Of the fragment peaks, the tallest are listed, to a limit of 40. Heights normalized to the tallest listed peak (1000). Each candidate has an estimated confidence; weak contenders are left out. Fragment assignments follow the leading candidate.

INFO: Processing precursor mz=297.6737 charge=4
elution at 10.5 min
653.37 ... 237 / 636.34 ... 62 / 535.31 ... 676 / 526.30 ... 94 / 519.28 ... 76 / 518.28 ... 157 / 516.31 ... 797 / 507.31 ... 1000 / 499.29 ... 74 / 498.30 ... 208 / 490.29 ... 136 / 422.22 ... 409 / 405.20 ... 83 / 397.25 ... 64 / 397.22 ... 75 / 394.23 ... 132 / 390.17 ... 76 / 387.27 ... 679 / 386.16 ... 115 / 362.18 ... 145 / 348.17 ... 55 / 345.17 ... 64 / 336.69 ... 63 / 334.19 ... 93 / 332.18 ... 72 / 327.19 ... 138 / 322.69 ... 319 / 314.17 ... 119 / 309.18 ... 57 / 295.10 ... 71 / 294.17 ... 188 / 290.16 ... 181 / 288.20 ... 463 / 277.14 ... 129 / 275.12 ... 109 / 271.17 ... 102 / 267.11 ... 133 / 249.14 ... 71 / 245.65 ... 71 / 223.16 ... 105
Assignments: {"y2 +IR": 288.20, "y3 +V": 387.27, "y4 +E": 516.31, "y5 +H": 653.37, "y5^2+": 327.19, "b2 +RH": 294.17, "b3 +Q": 422.22, "b4 +L": 535.31, "b5^2+ +H": 336.69, "y2-NH3": 271.17, "y4-H2O": 498.30, "y4-NH3": 499.29, "y5-NH3": 636.34, "b2-NH3": 277.14, "b3-NH3": 405.20, "b4-NH3": 518.28, "a3": 394.23, "a4": 507.31, "internal-HE": 267.11}
Suggested sequence: RHQLHEVIR, probability 0.99
PTMs: none; Theoretical neutral mass: 1186.6683 Da; Share of listed intensity explained: 73%; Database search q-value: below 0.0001; Neutral mass: 1186.666 Da; Residues the ladder does not order: R1-H2, I8-R9

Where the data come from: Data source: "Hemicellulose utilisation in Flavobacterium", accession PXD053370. The sample originates from Flavobacterium sp. F52. Cultures harvested at mid-late growth, lysed by boiling in LDS buffer, single SDS-PAGE gel band excised, reduced/alkylated, trypsin digested; nanoLC-ESI-MS/MS on Orbitrap Fusion, 60 min gradient, 25 cm column; MaxQuant LFQ. The sample: material: whole cells; medium: minimal A medium with glucose. Proteolysis was carried out with trypsin. The instrument used was Orbitrap Fusion.